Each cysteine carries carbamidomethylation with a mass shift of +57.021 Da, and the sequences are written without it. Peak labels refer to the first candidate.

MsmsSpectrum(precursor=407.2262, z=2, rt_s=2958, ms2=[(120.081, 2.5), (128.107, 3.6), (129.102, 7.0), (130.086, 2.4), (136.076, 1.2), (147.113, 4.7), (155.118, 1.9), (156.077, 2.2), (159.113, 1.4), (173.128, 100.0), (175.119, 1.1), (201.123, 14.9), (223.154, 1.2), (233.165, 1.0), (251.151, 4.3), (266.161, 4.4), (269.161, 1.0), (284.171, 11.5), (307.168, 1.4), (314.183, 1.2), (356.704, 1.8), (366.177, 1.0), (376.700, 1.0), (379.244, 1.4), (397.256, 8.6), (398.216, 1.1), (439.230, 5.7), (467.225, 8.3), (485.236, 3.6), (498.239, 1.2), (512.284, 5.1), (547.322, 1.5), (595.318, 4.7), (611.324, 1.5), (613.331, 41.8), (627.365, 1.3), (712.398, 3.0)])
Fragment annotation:
  173.128 a_2
  613.331 y_5
  201.123 b_2
  284.171 y_2
  397.256 y_3
  467.225 int. TDLH
  129.102 y_1-H2O
  512.284 y_4
  595.318 y_5-H2O
  147.113 y_1
  266.161 y_2-H2O
  251.151 int. LH
  712.398 y_6
  130.086 y_1-NH3
  356.704 y_6++
  307.168 y_5++
  379.244 y_3-H2O
  223.154 int. LH-CO
  366.177 int. DLH
Ranked matches:
1. TVTDLHK	99%
Modified residues: none; Calculated mass: 812.4392 Da; Explained intensity: 87%; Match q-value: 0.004; Species: Dicentrarchus labrax; Stretches of unproven order: none

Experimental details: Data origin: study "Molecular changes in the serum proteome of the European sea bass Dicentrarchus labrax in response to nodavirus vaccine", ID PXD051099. The analysed material came from Dicentrarchus labrax. Sample conditions: material: blood serum. The digest was prepared with trypsin. Spectra were acquired on Orbitrap Exploris 480.